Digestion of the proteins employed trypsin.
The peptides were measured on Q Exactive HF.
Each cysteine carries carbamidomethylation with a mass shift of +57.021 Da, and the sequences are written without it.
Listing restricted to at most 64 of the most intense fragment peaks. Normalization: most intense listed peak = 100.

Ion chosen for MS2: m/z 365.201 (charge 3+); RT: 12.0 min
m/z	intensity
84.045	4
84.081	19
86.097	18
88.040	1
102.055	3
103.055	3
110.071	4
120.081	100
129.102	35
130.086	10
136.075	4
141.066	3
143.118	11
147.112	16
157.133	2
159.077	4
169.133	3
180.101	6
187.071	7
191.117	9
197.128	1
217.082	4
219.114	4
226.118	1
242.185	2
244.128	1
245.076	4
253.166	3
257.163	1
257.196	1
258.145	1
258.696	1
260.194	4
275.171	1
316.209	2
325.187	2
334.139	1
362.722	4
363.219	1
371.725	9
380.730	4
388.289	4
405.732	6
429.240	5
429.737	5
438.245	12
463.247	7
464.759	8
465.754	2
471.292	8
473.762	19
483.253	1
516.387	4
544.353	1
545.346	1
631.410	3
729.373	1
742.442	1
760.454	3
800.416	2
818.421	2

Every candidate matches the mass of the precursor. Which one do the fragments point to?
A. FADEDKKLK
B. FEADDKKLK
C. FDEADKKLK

A; FADEDKKLK. Number of matched b and y ions: 13 for A, 8 for B and 8 for C.

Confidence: firm, 99%
Peak labels: E-H2O immonium at 84.045 | K-NH3 immonium at 84.081 | L/I immonium at 86.097 | D immonium at 88.040 | E immonium at 102.055 | F immonium at 120.081 | y1-H2O at 129.102 | y1-NH3 at 130.086 | y1 at 147.112 | internal-AD-CO at 159.077 | internal-AD at 187.071 | a2 at 191.117 | internal-DE-CO at 217.082 | b2 at 219.114 | y2-H2O at 242.185 | internal-DK at 244.128 | internal-DE at 245.076 | internal-KK at 257.196 | y4²⁺ at 258.696 | y2 at 260.194 | y5²⁺ at 316.209 | b3 at 334.139 | y6-H2O²⁺ at 371.725 | y6²⁺ at 380.730 | y3 at 388.289 | y7-H2O²⁺ at 429.240 | y7²⁺ at 438.245 | y8-H2O²⁺ at 464.759 | y8²⁺ at 473.762 | y4 at 516.387 | y5 at 631.410 | y6-H2O at 742.442 | y6 at 760.454